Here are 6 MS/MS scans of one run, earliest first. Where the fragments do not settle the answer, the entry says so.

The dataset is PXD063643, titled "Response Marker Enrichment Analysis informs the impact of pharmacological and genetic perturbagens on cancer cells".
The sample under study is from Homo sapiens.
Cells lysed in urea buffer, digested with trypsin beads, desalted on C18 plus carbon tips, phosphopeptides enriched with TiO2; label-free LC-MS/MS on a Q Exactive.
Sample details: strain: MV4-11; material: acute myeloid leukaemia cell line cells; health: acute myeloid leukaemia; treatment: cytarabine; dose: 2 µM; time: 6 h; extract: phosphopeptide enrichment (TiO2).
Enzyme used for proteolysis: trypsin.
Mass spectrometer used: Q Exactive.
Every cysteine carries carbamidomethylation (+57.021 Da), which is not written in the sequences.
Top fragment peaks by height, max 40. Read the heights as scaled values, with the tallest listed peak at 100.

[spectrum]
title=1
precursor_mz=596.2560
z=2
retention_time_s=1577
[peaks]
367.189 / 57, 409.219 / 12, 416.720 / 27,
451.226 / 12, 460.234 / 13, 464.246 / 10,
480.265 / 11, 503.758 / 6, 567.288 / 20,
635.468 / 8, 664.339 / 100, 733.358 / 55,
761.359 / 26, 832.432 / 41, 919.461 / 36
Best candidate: SSSVS[+79.9663]PSASFR [99%]
Formula: C46H75N14O21P
Order not fixed by the main ion series: S1-S5, S9-R11
What each peak is:
m/z 664.339: y6
m/z 367.189: y7-H3PO4++
m/z 733.358: y7-H3PO4
m/z 832.432: y8-H3PO4
m/z 919.461: y9-H3PO4
m/z 416.720: y8-H3PO4++
m/z 567.288: y5
m/z 460.234: y9-H3PO4++
m/z 409.219: y3
m/z 480.265: y4
m/z 503.758: y10-H3PO4++

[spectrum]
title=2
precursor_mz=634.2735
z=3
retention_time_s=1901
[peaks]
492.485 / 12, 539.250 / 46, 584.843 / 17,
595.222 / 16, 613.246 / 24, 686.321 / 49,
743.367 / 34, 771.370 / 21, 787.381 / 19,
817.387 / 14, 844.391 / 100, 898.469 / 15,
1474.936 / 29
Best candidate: RTS[+79.9663]STLDSEGTFNSYR [40%]; else RT[+79.9663]SSTLDSEGTFNSYR [20%]; else RTSS[+79.9663]TLDSEGTFNSYR [20%]; else RTSST[+79.9663]LDSEGTFNSYR [5%]
The peaks do not settle the modification site.
What each peak is, assuming the first:
m/z 844.391: y7
m/z 686.321: y5
m/z 539.250: y4
m/z 743.367: b7-H3PO4
m/z 613.246: b5
m/z 787.381: y6
m/z 595.222: b5-H2O

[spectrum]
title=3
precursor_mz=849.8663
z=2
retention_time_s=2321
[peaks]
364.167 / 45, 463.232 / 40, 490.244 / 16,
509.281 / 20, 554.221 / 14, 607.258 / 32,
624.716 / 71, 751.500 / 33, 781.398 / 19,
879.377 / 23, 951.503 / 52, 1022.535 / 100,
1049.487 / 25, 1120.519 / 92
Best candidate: SS[+79.9663]PGAVAGLSNAPGT[+79.9663]PR [70%]; else S[+79.9663]SPGAVAGLSNAPGT[+79.9663]PR [20%]
The peaks do not settle the modification site.
What each peak is, assuming the first:
m/z 1022.535: y11-H3PO4
m/z 1120.519: y11
m/z 951.503: y10-H3PO4
m/z 607.258: y5
m/z 1049.487: y10
m/z 879.377: y8
m/z 509.281: y5-H3PO4
m/z 781.398: y8-H3PO4

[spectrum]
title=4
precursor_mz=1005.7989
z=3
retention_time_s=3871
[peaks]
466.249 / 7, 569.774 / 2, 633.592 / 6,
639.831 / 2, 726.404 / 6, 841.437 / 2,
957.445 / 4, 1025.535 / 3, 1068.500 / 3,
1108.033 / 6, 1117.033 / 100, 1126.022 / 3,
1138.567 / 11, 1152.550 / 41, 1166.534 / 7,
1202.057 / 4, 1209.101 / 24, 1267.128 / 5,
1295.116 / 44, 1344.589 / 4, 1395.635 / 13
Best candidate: GSALGDLAPSRPPSFS[+79.9663]PCPAEDLFPGHR [75%]; else GSALGDLAPSRPPS[+79.9663]FSPCPAEDLFPGHR [15%]
The peaks do not settle the modification site.
What each peak is, assuming the first:
m/z 1117.033: y20-H3PO4++
m/z 1295.116: y24-H3PO4++
m/z 1152.550: y21-H3PO4++
m/z 1209.101: y22-H3PO4++
m/z 1395.635: y12
m/z 1138.567: y10
m/z 466.249: y4
m/z 726.404: y6
m/z 1202.057: b23++
m/z 1025.535: b11
m/z 1068.500: y19-H3PO4++
m/z 841.437: y7

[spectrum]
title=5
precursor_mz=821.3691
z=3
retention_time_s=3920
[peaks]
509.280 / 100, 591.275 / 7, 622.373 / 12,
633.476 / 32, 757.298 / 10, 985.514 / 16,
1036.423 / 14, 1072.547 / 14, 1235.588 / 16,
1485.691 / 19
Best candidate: LSIFDANES[+79.9663]GFESYEALPQHK [30%]; else LS[+79.9663]IFDANESGFESYEALPQHK [25%]
The peaks do not settle the modification site.
What each peak is, assuming the first:
m/z 509.280: y4
m/z 985.514: y8
m/z 1072.547: y9
m/z 622.373: y5

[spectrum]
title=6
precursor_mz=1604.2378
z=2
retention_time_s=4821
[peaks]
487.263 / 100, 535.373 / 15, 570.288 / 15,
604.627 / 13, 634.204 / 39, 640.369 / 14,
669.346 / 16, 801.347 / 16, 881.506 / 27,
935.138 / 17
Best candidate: none found